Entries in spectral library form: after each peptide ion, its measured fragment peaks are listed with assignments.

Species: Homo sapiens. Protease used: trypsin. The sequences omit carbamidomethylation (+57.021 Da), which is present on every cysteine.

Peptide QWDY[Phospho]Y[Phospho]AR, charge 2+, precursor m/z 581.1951
- [108.408,1.9%]
- [122.997,2.1%]
- [178.962,2.2%]
- [199.318,2.8%]
- [214.290,2.3%]
- [252.113,11.6%]
- [252.240,2.0%]
- [268.095,15.4%]
- [271.134,4.3%]
- [287.153,13.8%] a2
- [303.071,2.5%]
- [303.933,2.0%]
- [333.383,2.0%]
- [402.125,16.8%]
- [413.149,16.8%] b3-NH3
- [423.554,2.0%]
- [461.273,13.4%]
- [489.190,35.4%] y3
- [517.168,19.1%] y6^2
- [523.698,14.0%]
- [525.052,9.4%]
- [532.210,35.2%] precursor-H3PO4^2
- [550.170,16.0%]
- [564.174,20.9%]
- [571.956,4.3%]
- [572.185,70.1%] precursor-H2O^2
- [575.904,2.3%]
- [577.772,3.6%]
- [640.668,16.8%]
- [656.175,9.0%] b4-NH3
- [662.239,8.5%]
- [670.322,9.0%]
- [714.229,11.8%]
- [723.627,2.0%]
- [731.921,5.4%]
- [732.220,71.4%] y4
- [732.245,9.0%]
- [742.202,49.8%]
- [749.265,5.7%]
- [752.146,16.0%]
- [767.274,5.5%]
- [813.231,10.7%]
- [829.234,15.0%] y5-H2O
- [831.208,7.3%]
- [847.244,100.0%] y5
- [847.288,13.3%]
- [848.277,14.2%]
- [854.096,8.0%]
- [857.276,9.8%]
- [869.224,15.0%]
- [898.216,4.7%] b5-H2O
- [903.238,4.5%]
- [953.374,7.1%]
- [1033.306,12.2%]
- [1033.337,22.9%] y6
- [1043.305,14.3%]
Certainty: very strong

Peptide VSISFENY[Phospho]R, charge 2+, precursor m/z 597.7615
- [207.811,2.0%]
- [214.365,1.8%]
- [258.127,1.8%]
- [265.088,11.9%]
- [277.060,2.8%]
- [290.113,10.5%]
- [305.944,2.0%]
- [317.167,4.3%]
- [325.017,5.5%]
- [329.337,1.9%]
- [337.571,2.5%]
- [384.549,2.5%]
- [396.154,14.0%]
- [440.183,25.9%]
- [442.710,16.2%]
- [448.165,15.0%] y6^2
- [473.706,5.4%]
- [483.655,19.6%]
- [486.519,2.3%]
- [504.716,17.6%] y7^2
- [506.294,8.0%]
- [514.612,3.7%]
- [515.166,3.7%] y3-NH3
- [517.549,4.3%]
- [532.192,10.5%] y3
- [532.201,9.8%]
- [543.312,12.0%]
- [548.225,14.0%] y8^2
- [557.167,1.9%]
- [560.004,2.0%]
- [595.349,4.8%]
- [643.219,16.7%] y4-H2O
- [644.249,12.3%]
- [661.237,32.7%] y4
- [662.269,7.2%]
- [664.150,1.8%]
- [734.755,1.8%]
- [743.277,1.6%]
- [761.173,1.7%]
- [776.628,7.4%]
- [778.258,1.8%]
- [808.289,9.4%]
- [808.309,43.5%] y5
- [812.471,3.6%]
- [864.678,1.9%]
- [877.318,6.7%] y6-H2O
- [891.438,6.5%]
- [895.153,4.8%]
- [895.336,100.0%] y6
- [896.371,13.2%]
- [897.334,4.9%]
- [1008.407,21.4%]
- [1008.422,16.0%] y7
- [1009.524,6.9%]
- [1012.704,2.0%]
- [1025.459,11.1%]
- [1048.167,3.3%]
- [1064.994,2.5%]
- [1077.448,6.2%] y8-H2O
- [1087.938,3.6%]
- [1088.446,8.2%]
- [1095.431,9.9%]
- [1095.441,9.4%]
- [1095.460,3.0%] y8
- [1096.467,6.5%]
- [1097.450,27.1%]
- [1137.824,1.7%]
- [1236.645,1.8%]
- [1328.144,1.8%]
- [1460.782,1.9%]
Certainty: very strong